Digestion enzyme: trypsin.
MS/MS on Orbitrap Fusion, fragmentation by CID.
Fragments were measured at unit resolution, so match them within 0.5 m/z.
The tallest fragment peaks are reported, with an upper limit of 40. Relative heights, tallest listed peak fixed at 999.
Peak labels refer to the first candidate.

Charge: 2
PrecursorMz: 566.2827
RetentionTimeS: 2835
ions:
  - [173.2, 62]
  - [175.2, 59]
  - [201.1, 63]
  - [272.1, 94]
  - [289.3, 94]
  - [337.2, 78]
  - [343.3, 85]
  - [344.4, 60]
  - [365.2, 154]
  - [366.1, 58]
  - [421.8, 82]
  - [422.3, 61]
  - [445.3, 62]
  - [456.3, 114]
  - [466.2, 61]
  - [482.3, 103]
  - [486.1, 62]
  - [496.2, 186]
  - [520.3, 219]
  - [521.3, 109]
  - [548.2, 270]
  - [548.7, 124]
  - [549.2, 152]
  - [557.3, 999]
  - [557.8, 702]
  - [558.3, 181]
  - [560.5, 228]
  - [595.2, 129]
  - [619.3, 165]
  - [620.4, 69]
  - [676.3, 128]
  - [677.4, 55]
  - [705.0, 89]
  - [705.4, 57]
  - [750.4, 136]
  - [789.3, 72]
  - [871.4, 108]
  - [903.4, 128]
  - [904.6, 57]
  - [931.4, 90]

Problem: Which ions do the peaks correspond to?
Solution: 175.2 = y1 +R; 676.3 = y6; 789.3 = y7 +L; 931.4 = y9 +AA; 466.2 = y9^2+; 201.1 = b2 +SI; 272.1 = b3 +A; 343.3 = b4 +A; 456.3 = b5 +L; 421.8 = y8-H2O^2+; 173.2 = a2; 557.3 = p-H2O^2+; 677.4 = y6 isotope

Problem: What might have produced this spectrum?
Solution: SIAALDEEGAR - 99%